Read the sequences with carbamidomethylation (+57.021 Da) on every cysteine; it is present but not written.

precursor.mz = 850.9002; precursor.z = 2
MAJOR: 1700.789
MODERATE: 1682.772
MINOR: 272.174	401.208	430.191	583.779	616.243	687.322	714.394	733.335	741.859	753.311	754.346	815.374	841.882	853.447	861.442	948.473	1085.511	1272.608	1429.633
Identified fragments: 272.174 (y2) | 401.208 (y3) | 861.442 (y7) | 948.473 (y8) | 815.374 (y14++) | 430.191 (b4) | 753.311 (b7) | 841.882 (parent-H2O++) | 1700.789 (parent)
Peptide matches:
1) AEQTDAHSFEALEPR, strong, 90%
PTMs: none; Error: +3.3 ppm; Share of listed intensity explained: 81%; From protein: Catalase-peroxidase (katG, O31066); Location: 562-576; Precursor neutral mass: 1699.786 Da

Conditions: The sample originates from Caulobacter vibrioides NA1000. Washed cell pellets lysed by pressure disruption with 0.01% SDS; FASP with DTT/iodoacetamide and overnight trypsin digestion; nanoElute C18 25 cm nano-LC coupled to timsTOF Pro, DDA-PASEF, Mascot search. The sample: strain: NA1000; material: whole cells. The digesting enzyme was trypsin. What were the spectra measured on? timsTOF Pro.